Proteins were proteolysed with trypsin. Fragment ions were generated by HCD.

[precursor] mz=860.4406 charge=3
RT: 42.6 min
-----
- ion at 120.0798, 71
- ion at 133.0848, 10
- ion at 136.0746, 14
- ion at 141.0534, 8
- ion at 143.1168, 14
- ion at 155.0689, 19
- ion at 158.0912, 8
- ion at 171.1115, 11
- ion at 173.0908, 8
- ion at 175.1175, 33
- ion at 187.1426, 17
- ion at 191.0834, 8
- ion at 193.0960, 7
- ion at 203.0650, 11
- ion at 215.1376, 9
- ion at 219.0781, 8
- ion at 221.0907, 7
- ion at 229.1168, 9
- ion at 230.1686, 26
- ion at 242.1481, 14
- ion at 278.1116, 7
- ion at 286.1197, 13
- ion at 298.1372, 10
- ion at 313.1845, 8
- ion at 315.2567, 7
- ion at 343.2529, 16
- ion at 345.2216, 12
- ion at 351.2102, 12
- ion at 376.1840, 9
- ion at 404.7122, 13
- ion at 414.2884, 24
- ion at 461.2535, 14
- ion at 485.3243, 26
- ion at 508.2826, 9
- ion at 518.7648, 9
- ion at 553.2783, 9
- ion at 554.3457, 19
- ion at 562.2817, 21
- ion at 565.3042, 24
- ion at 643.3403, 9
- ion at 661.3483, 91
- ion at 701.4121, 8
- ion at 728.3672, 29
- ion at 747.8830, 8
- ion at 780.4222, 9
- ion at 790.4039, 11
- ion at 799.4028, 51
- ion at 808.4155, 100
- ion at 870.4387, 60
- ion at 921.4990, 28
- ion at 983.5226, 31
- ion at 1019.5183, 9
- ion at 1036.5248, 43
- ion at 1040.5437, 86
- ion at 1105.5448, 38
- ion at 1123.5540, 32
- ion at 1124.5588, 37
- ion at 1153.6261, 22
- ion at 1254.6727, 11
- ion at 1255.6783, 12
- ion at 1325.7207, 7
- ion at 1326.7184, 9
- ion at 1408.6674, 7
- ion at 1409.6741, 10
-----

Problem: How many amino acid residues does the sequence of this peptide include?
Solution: The peptide has 22 residues.

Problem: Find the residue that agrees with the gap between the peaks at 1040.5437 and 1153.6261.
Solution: That is a gap of 113.0824, so it matches leucine or isoleucine (L/I) (residue mass 113.0841).

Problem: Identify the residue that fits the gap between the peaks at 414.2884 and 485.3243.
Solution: The distance between the peaks is 71.0359, which fits the residue mass of alanine (A), 71.0371.

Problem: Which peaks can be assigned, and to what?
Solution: {"175.1175": "y1", "345.2216": "y3", "508.2826": "y4", "565.3042": "y5", "728.3672": "y6", "799.4028": "y7", "870.4387": "y8", "983.5226": "y9", "1040.5437": "y10", "1153.6261": "y11", "1254.6727": "y12", "1325.7207": "y13", "343.2529": "b1", "414.2884": "b2", "485.3243": "b3", "158.0912": "y1-NH3", "1408.6674": "b11-H2O", "315.2567": "a1", "143.1168": "int LG-CO", "171.1115": "int LG", "173.0908": "int AT", "187.1426": "int TL-CO", "191.0834": "int M(+15.99)A-CO", "193.0960": "int YG-CO", "203.0650": "int DS", "215.1376": "int TL", "219.0781": "int M(+15.99)A", "221.0907": "int YG", "229.1168": "int LD", "242.1481": "int GLA", "278.1116": "int GYG", "313.1845": "int GLAA", "376.1840": "int FLD", "120.0798": "immonium F", "136.0746": "immonium Y", "230.1686": "whole tag", "1255.6783": "y12 isotope", "1326.7184": "y13 isotope", "1409.6741": "b11-H2O isotope"}

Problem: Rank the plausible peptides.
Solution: (+229.16)-LAAC(+57.02)FLDSM(+15.99)ATLGLAAYGYGIR
Confidence: confident, 99%
Also possible: n/a

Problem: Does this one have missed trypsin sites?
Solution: Missed sites: 0.